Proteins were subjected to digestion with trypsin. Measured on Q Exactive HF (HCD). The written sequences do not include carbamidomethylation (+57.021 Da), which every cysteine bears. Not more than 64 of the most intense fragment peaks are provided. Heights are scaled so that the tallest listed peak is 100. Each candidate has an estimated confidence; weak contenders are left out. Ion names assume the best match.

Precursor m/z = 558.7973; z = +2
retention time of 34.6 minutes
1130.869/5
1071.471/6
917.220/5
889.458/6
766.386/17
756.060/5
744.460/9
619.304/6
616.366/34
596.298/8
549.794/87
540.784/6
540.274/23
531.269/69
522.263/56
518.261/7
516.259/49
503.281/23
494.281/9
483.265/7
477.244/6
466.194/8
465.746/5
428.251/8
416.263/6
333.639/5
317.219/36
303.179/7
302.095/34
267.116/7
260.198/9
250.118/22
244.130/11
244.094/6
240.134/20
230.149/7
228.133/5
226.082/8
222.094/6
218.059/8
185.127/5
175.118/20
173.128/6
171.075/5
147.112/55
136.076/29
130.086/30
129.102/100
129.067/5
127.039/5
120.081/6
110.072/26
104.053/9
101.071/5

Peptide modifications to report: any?
The answer is no.

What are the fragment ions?
147.112 [y1 +K], 260.198 [y2 +L], 317.219 [y3 +G], 503.281 [y5 +AD], 616.366 [y6 +L], 744.460 [y7 +K], 494.281 [y9(2+) +NE], 244.094 [b2 +EN], 129.102 [y1-H2O], 130.086 [y1-NH3], 428.251 [y8-H2O(2+)], 226.082 [b2-H2O], 596.298 [b5-H2O], 549.794 [p-H2O(2+)]

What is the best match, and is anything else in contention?
ENEKLADGLK
How sure: 99%